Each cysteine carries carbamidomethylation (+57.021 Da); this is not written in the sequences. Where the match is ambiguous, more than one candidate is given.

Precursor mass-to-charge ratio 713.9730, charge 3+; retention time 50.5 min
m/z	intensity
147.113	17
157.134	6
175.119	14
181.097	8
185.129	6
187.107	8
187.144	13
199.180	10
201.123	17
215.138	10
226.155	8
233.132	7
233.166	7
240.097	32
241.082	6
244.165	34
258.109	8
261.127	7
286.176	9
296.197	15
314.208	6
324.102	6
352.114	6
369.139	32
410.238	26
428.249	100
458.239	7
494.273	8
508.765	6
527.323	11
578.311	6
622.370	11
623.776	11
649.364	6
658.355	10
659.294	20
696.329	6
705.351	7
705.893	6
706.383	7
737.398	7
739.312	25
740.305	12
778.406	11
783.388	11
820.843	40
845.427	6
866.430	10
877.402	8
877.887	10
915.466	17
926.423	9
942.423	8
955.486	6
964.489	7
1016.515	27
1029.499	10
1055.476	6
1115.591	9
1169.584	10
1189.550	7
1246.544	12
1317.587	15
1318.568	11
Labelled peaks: 175.119 [y1 +R] | 494.273 [y4 +FAT] | 622.370 [y5 +K] | 737.398 [y6 +D] | 866.430 [y7 +E] | 1029.499 [y8 +Y] | 1189.550 [y9 +C] | 1246.544 [y10 +G] | 623.776 [y10^2] | 1317.587 [y11 +A] | 659.294 [y11^2] | 739.312 [y12^2 +C] | 820.843 [y13^2 +Y] | 877.402 [y14^2 +I] | 258.109 [b2 +EQ] | 240.097 [b2-18] | 241.082 [b2-17] | 369.139 [b3-18]
First choice: EQEIYCAGCYEDKFATR [almost certain]
PTMs: only the fixed ones | Calculated monoisotopic mass: 2138.9037 Da | Error: -3.1 ppm | Share of listed intensity explained: 33% | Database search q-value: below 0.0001 | Precursor neutral mass: 2138.897 Da | Stretches of unproven order: E1-Q2, F14-T16

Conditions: The biological material was derived from Nasonia vitripennis. Digestion was done with trypsin. Measurements were performed with Q Exactive HF as the instrument.